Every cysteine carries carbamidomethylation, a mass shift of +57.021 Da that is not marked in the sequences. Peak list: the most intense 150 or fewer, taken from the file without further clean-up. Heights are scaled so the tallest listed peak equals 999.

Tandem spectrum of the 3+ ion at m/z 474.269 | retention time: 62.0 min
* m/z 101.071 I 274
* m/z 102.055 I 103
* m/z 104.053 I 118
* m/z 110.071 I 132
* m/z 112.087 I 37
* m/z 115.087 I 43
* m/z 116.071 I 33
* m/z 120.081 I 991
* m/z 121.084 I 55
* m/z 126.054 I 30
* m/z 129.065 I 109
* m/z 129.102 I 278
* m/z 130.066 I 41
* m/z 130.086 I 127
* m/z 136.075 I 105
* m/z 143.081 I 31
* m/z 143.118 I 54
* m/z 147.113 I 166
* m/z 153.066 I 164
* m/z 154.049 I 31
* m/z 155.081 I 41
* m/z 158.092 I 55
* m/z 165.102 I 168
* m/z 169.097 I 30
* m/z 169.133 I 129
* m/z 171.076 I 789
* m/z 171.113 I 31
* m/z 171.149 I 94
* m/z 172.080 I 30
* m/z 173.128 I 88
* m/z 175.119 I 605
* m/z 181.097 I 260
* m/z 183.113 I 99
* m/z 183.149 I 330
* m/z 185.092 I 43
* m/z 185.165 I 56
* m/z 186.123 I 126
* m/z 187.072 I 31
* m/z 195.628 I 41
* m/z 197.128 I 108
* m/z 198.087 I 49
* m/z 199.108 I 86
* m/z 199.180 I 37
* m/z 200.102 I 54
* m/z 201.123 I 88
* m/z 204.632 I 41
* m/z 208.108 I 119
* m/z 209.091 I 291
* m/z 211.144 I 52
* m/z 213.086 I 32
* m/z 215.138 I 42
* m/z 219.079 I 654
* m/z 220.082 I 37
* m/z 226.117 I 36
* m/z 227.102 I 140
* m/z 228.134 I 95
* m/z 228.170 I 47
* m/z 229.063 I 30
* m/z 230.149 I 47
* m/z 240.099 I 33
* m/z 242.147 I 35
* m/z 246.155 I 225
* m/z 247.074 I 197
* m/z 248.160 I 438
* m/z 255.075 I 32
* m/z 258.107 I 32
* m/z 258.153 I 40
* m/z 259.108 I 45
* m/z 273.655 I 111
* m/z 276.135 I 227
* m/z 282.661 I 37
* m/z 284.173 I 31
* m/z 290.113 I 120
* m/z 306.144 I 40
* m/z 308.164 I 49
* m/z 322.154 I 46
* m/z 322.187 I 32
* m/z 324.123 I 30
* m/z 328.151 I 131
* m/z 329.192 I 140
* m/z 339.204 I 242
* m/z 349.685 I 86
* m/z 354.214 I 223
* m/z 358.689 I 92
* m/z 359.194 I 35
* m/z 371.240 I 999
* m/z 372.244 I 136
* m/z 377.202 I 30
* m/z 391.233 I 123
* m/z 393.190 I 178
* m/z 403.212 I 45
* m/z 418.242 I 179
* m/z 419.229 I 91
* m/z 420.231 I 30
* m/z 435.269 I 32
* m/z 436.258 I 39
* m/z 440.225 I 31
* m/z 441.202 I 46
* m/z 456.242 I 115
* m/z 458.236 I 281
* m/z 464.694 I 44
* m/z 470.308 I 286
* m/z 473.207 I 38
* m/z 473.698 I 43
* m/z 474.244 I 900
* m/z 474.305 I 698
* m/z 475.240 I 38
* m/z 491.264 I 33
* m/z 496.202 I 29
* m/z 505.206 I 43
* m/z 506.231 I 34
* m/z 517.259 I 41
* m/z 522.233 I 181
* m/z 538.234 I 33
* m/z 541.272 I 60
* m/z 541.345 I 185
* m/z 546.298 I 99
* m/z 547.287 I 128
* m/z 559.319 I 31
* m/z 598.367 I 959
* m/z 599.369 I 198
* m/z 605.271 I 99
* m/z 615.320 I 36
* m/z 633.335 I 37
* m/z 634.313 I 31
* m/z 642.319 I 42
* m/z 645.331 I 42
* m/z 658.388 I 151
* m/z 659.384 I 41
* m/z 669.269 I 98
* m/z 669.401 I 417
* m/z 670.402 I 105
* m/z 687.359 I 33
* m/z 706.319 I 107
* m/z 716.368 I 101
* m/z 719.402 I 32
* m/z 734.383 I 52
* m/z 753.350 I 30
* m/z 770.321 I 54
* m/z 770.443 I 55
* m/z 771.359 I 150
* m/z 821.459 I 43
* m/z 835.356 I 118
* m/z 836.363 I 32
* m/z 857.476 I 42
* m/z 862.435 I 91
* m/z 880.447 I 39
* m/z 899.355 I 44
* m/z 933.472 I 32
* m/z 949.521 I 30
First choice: QPPIQSTAGAVPVR
Assignment confidence: confident
Monoisotopic mass: 1419.7834 Da
Source protein: Microfibrillar-associated protein 1A (Mfap1a, C0HKD8)
Location: 10-23
Organism: Mus musculus
Observed mass: 1419.785 Da
Fragment assignments:
* 371.240 = y3
* 598.367 = y6
* 175.119 = y1
* 669.401 = y7
* 209.091 = b2-NH3
* 470.308 = y4
* 101.071 = a1
* 339.204 = internal PIQ
* 354.214 = y3-NH3
* 599.369 = y6 isotope
* 541.345 = y5
* 418.242 = b4-H2O
* 372.244 = y3 isotope
* 547.287 = b5-NH3
* 186.123 = y3++
* 208.108 = b2-H2O
* 670.402 = y7 isotope
* 546.298 = b5-H2O
* 228.134 = internal GAV
* 419.229 = b4-NH3
* 862.435 = b9-H2O
* 158.092 = y1-NH3
* 770.443 = y8
* 200.102 = internal AGA
* 734.383 = b7-H2O
* 857.476 = y9
* 306.144 = b3-NH3
* 880.447 = b9
* 436.258 = b4
* 112.087 = imm(R-NH3)
* 633.335 = b6-H2O
* 226.117 = b2
* 933.472 = b10-H2O
* 634.313 = b6-NH3
* 420.231 = b4-NH3 isotope

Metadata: Organism(s): Mus musculus. Experimental condition: strain: Pkd1 flox/flox; Pax8rtTA; TetOCre; material: primary kidney cell culture; extract: anti-Anks3 immunoprecipitate, 75 kDa gel band. Digestion: trypsin. Acquisition instrument: Q Exactive Plus.